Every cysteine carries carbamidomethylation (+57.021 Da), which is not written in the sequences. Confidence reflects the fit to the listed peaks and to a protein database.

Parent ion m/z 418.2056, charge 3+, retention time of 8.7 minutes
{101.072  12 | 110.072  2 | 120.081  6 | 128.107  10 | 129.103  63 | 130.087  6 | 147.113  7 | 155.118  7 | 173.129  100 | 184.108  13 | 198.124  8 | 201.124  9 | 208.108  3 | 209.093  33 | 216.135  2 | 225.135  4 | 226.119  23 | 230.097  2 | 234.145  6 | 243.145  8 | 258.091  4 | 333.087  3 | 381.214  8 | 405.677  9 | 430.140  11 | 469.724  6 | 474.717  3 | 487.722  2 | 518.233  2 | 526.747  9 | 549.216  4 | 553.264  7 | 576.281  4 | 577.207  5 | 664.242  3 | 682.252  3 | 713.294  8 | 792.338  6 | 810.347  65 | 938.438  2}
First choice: TVNKPCGDFSK
ID confidence: high
Calculated monoisotopic mass: 1251.5918 Da
Precursor mass error: +2.5 ppm
Matched intensity: 74%
Backbone bonds with an ion: 9 of 10
Taxon: Plasmodium falciparum
Order not shown by the fragments: G7-D8
Peak annotations: 173.13 [a2], 810.35 [y7], 129.10 [y1-H2O], 430.14 [int(PCGD)], 526.75 [y9 2+], 201.12 [b2], 405.68 [y7 2+], 713.29 [y6], 243.15 [int(NK)], 381.21 [y3], 553.26 [y5], 147.11 [y1], 130.09 [y1-NH3], 234.15 [y2], 469.72 [y8 2+], 120.08 [imm F], 792.34 [y7-H2O], 577.21 [int(PCGDF)], 258.09 [int(PC)], 576.28 [y10 2+], 333.09 [int(CGD)], 664.24 [int(PCGDFS)], 518.23 [y9-NH3 2+], 216.14 [y2-H2O], 938.44 [y8], 230.10 [int(PC-CO)]

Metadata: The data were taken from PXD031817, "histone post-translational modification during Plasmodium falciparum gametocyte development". The biological material was derived from Plasmodium falciparum 3D7. The study characterizes histone post-translational modifications in Plasmodium falciparum gametocytes across development. Histones were extracted from early (day 4, stage II), middle (day 8, stage III-IV) and late (day 12, stage V) gametocytes and analysed by mass spectrometry. The sample: strain: 3D7; material: gametocytes; extract: acid-extracted histones, in-gel digest. Protease for the digest: trypsin. Instrument = Q Exactive Plus.